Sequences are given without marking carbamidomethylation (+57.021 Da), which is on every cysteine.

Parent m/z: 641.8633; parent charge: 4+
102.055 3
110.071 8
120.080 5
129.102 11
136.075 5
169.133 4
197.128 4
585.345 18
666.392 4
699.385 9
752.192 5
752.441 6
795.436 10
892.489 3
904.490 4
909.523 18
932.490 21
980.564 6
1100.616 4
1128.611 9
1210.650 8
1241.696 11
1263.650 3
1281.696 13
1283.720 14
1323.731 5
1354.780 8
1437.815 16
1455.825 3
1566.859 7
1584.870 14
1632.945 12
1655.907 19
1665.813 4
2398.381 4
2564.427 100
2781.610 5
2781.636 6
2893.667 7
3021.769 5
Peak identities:
2564.427 precursor
932.490 b8
1655.907 b15
585.345 y5
909.523 y8
1437.815 b13-H2O
1584.870 b14
1632.945 y15
1241.696 b11
795.436 b7
1128.611 b10
699.385 y6
1354.780 b12
1210.650 y11
110.071 Imm-H
1566.859 b14-H2O
980.564 y9
1323.731 y12
169.133 PV-CO internal
197.128 PV internal
1100.616 a10
666.392 b6
1455.825 b13
892.489 y8-NH3
102.055 Imm-E
Proposed peptides:
- LRVAPEEHPVLLTEAPLNPKANR (99%)
Molecular formula: C114H190N34O33 | Mass error: +0.2 ppm | Share of listed intensity explained: 77% | Cleavages seen: 11 of 22 | Neutral mass: 2563.424 Da | Order taken from the database: L1-E6, P9-V10, P16-L17, P19-R23

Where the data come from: Origin (species): Mus musculus. Protease treatment was omitted before the peptides were measured. Instrument of acquisition: Q Exactive.